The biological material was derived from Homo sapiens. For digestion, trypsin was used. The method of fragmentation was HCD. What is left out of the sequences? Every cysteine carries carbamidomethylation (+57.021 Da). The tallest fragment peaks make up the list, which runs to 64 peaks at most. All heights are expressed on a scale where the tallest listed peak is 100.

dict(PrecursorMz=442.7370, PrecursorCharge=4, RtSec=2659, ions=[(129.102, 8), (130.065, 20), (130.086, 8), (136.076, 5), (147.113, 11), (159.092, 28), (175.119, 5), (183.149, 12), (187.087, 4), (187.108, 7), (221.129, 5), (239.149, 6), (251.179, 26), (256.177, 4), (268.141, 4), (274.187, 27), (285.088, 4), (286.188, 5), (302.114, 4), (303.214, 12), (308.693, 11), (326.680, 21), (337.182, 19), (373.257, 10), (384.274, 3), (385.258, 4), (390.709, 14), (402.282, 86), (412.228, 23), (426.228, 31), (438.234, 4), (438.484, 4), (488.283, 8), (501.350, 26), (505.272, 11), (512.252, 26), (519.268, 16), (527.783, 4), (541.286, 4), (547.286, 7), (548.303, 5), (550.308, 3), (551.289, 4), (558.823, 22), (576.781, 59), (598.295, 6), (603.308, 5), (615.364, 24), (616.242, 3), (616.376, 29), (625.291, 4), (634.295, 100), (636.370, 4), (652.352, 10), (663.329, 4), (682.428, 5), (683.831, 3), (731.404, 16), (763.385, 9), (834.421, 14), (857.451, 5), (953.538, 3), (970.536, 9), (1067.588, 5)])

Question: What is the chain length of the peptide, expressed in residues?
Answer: Residue count: 14.

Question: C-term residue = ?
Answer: K, that is, lysine.

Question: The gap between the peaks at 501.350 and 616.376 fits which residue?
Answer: Taking the difference yields 115.026, in agreement with aspartate (D), residue mass 115.027.

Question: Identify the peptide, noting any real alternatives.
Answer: (pyro)-QRIRDQAWDDVVRK
Conf.: near certain

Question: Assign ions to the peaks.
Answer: 129.10 -> y1-18, 130.09 -> y1-17, 147.11 -> y1, 159.09 -> imm(W), 251.18 -> y4^2, 256.18 -> internal VR, 268.14 -> b2, 286.19 -> y2-17, 302.11 -> internal WD, 303.21 -> y2, 308.69 -> y5^2, 326.68 -> b5^2, 384.27 -> y3-18, 385.26 -> y3-17, 390.71 -> b6^2, 402.28 -> y3, 426.23 -> b7^2, 438.23 -> precursor-18^4, 438.48 -> precursor-17^4, 501.35 -> y4, 519.27 -> b8^2, 576.78 -> b9^2, 616.38 -> y5, 625.29 -> b10-18^2, 634.30 -> b10^2, 652.35 -> b5, 683.83 -> b11^2, 731.40 -> y6, 763.39 -> b6-17, 834.42 -> b7-17